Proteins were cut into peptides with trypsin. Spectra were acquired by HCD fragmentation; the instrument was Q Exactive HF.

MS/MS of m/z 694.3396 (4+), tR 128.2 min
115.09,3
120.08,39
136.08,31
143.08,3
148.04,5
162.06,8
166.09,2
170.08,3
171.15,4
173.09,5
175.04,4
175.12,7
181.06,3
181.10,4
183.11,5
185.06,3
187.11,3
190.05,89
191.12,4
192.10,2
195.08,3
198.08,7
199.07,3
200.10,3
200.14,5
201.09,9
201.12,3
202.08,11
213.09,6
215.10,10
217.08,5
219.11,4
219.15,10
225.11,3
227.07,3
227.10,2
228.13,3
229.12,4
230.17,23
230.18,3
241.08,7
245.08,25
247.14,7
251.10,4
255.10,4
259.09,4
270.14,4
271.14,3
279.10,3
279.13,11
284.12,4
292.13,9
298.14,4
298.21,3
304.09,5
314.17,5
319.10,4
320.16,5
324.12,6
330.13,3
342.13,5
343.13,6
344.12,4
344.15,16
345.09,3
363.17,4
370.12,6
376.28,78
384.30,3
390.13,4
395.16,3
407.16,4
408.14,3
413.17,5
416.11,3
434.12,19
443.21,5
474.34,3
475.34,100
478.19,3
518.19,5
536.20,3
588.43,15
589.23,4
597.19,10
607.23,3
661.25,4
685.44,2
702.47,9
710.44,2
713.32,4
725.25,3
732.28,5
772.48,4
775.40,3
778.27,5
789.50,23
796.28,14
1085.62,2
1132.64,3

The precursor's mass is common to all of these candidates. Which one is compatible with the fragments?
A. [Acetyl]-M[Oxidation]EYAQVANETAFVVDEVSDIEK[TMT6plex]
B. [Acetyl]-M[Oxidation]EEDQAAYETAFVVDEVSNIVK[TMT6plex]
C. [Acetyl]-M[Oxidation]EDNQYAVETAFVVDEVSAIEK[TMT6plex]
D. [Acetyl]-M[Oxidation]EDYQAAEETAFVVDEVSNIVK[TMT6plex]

D, [Acetyl]-M[Oxidation]EDYQAAEETAFVVDEVSNIVK[TMT6plex]. The counts of b and y ions that match are 3 for A, 8 for B, 4 for C and 12 for D.

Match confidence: secure, 99%
Peak annotations: 115.09 [int(AA-CO)]; 120.08 [immonium F]; 136.08 [immonium Y]; 143.08 [int(AA)]; 162.06 [a1]; 173.09 [int(TA)]; 187.11 [int(VS)]; 190.05 [b1]; 191.12 [int(AF-CO)]; 200.10 [int(QA)]; 200.14 [int(NI-CO)]; 201.09 [int(AE)]; 201.12 [int(EV-CO)]; 202.08 [int(SN)]; 215.10 [int(VD)]; 217.08 [int(ED-CO)]; 219.11 [int(AF)]; 219.15 [int(FV-CO)]; 227.07 [int(ED-H2O)]; 228.13 [int(NI)]; 229.12 [int(EV)]; 230.17 [whole tag]; 241.08 [int(EE-H2O)]; 245.08 [int(ED)]; 247.14 [int(FV)]; 251.10 [int(DY-CO)]; 255.10 [b2-CH4SO]; 259.09 [int(EE)]; 271.14 [int(QAA)]; 279.10 [int(DY)]; 292.13 [int(YQ)]; 314.17 [int(VVD)]; 319.10 [b2]; 320.16 [int(TAF)]; 330.13 [int(AEE)]; 344.15 [int(VDE)]; 363.17 [int(YQA)]; 370.12 [b3-CH4SO]; 376.28 [y1]; 390.13 [int(EDY-H2O)]; 407.16 [int(DYQ)]; 408.14 [int(EDY)]; 416.11 [b3-H2O]; 434.12 [b3]; 443.21 [int(VVDE)]; 475.34 [y2]; 478.19 [int(DYQA)]; 536.20 [int(EDYQ)]; 588.43 [y3]; 597.19 [b4]; 661.25 [b5-CH4SO]; 685.44 [y4-NH3]; 702.47 [y4]; 725.25 [b5]; 732.28 [b6-CH4SO]; 772.48 [y5-NH3]; 778.27 [b6-H2O]; 789.50 [y5]; 796.28 [b6]; 1132.64 [y8]